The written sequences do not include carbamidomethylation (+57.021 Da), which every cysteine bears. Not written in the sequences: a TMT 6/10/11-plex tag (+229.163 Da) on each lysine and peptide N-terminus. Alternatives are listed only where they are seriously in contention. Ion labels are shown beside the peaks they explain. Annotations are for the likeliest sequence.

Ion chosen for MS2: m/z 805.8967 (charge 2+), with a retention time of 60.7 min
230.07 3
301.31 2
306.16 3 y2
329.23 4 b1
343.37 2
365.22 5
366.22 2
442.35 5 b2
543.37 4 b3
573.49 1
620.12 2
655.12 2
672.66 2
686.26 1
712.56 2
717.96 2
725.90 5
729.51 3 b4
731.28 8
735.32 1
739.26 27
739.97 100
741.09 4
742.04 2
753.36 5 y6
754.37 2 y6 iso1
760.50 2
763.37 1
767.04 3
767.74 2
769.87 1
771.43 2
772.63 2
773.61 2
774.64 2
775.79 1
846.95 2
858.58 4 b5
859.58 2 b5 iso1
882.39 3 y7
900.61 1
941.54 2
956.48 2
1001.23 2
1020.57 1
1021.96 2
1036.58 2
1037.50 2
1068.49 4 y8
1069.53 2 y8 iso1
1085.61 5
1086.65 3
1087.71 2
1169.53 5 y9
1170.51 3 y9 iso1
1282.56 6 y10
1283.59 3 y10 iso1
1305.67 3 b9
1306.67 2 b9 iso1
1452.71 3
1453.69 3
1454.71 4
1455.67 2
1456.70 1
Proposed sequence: VLTWESCAEMR (confidence 0.90)
Elemental formula: C66[13C]4H112N17[15N]O21S2 | Calculated monoisotopic mass: 1609.7795 Da | Intensity explained: 21% | Bond coverage: 6 of 10 | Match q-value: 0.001 | Taxon: Pelagomonas calceolata | Neutral mass: 1609.779 Da | Residues whose order the peaks leave open: S6-E9, M10-R11

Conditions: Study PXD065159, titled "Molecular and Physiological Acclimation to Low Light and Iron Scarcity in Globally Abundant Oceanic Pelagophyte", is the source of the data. Origin (species): Pelagomonas calceolata. Conditions of this sample: strain: CCMP1756; material: cells; medium: Aquil synthetic seawater; mixed conditions: iron replete, deplete and resupply at high and low light, day and night, plus pooled reference; fraction: 10. Proteins were cut into peptides with trypsin. MS instrument: LTQ Orbitrap Velos | fragmentation: CID. Fragment masses are of low resolution, good to about 0.5 m/z.